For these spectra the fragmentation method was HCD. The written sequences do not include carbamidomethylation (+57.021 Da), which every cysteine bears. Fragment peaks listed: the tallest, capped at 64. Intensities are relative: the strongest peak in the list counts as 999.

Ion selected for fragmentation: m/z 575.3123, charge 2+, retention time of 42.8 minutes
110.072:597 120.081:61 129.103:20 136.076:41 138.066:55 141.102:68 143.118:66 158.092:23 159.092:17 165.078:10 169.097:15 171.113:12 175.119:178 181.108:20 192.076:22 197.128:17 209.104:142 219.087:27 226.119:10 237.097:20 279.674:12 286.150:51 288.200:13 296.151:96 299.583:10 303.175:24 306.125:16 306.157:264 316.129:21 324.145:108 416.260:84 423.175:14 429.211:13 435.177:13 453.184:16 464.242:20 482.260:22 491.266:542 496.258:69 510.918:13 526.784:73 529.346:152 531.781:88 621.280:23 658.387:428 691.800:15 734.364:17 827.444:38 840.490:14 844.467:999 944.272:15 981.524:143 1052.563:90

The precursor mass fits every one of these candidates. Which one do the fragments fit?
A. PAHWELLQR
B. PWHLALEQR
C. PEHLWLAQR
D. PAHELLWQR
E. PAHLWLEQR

Which one? A, PAHWELLQR.

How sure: 99%
Ions assigned: 110.072 (imm(H)) | 141.102 (a(2)+) | 158.092 (y(1)-NH3+) | 159.092 (imm(W)) | 169.097 (b(2)+) | 175.119 (y(1)+) | 181.108 (int. AH-CO) | 209.104 (int. AH) | 286.150 (y(2)-NH3+) | 296.151 (int. HW-CO) | 303.175 (y(2)+) | 306.157 (b(3)+) | 316.129 (int. WE) | 324.145 (int. HW) | 416.260 (y(3)+) | 429.211 (int. WEL) | 435.177 (int. HWE-H2O) | 453.184 (int. HWE) | 482.260 (y(7)-H2O++) | 491.266 (y(7)++) | 526.784 (y(8)++) | 529.346 (y(4)+) | 621.280 (b(5)+) | 658.387 (y(5)+) | 734.364 (b(6)+) | 827.444 (y(6)-NH3+) | 844.467 (y(6)+) | 981.524 (y(7)+) | 1052.563 (y(8)+)